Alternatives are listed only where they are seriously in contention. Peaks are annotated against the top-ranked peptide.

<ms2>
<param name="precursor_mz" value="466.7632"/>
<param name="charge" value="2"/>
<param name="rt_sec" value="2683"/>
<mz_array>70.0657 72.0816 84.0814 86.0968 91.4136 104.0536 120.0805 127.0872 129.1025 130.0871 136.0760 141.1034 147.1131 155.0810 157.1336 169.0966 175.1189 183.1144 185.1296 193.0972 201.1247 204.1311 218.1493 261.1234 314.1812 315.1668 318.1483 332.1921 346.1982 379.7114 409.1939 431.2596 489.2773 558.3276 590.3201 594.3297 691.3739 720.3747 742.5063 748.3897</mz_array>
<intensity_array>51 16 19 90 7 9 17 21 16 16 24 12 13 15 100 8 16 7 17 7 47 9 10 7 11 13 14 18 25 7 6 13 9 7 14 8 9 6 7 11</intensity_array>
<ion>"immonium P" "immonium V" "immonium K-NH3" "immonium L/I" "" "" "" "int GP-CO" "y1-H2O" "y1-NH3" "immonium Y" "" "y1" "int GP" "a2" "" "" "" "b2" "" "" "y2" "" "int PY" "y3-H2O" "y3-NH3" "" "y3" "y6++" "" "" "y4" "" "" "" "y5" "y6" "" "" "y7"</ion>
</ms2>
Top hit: AIGPYVQGK (prob. 0.99)
Theoretical neutral mass: 931.5127 Da; Matched intensity: 71%; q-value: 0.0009; Source protein: Endoribonuclease L-PSP (SPD_1397, A0A0H2ZPH1); Organism: Streptococcus pneumoniae; Measured neutral mass: 931.512 Da; Order not fixed by the main ion series: A1-I2

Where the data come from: The study covers Streptococcus pneumoniae TIGR4 and Streptococcus pneumoniae D39. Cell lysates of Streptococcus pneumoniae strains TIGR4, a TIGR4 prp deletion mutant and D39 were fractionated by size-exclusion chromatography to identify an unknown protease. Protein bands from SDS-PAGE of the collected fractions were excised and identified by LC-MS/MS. Experimental condition: strain: D39; genotype: wild type; material: cell lysate; extract: size-exclusion fractions 4-5, >10 kDa, SDS-PAGE band. Enzyme: trypsin. Fragmentation by HCD; spectra measured on Q Exactive HF.